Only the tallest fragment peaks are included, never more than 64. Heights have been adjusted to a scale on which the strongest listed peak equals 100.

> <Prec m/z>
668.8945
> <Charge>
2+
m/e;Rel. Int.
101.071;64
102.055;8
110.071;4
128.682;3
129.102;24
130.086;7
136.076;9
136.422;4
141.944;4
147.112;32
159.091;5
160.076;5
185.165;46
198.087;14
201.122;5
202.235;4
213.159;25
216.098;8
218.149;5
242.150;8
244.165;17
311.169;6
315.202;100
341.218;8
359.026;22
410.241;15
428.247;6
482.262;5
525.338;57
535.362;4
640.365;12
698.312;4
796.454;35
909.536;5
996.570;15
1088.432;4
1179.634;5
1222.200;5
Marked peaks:
ion	m/z
immonium Q	101.071
y1-H2O	129.102
y1-NH3	130.086
y1	147.112
a2	185.165
int(QS-H2O)	198.087
y2-NH3	201.122
b2	213.159
int(QS)	216.098
y2	218.149
int(LQ)	242.150
y3	315.202
b3	341.218
b4-H2O	410.241
b4	428.247
y5	525.338
y6	640.365
y8	796.454
y9	909.536
y10	996.570
Proposed sequence: VLQSIGVDPLPAK
Conf.: 99%
Modifications: none | Elemental formula: C61H105N15O18 | Calculated mass: 1335.7762 Da | Cleavages seen: 9 of 12 | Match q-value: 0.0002 | Neutral mass: 1335.774 Da | Order taken from the database: V1-L2, G6-V7, P9-L10

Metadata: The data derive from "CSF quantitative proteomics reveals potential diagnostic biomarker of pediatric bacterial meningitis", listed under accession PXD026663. The material is from Homo sapiens. Experimental condition: material: cerebrospinal fluid. The peptides come from proteins digested with trypsin. The instrument used was Q Exactive. Fragment m/z values are singly charged equivalents where a charge could be assigned, and as recorded otherwise.